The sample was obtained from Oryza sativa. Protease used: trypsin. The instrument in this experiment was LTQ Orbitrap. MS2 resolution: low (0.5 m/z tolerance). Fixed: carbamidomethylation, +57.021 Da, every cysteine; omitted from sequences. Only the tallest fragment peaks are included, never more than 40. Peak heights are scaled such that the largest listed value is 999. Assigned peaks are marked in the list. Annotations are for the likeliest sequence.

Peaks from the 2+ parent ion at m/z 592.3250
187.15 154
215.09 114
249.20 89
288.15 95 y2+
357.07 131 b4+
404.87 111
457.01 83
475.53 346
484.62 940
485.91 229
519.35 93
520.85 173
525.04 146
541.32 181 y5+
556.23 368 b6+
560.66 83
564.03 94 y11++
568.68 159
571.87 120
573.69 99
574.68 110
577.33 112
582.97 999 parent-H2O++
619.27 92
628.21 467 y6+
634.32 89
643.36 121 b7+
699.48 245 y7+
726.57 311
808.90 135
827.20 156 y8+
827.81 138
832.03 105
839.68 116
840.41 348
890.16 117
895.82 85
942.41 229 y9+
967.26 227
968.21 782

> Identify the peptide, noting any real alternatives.
GALDQASGPVLR
Estimated probability: 99%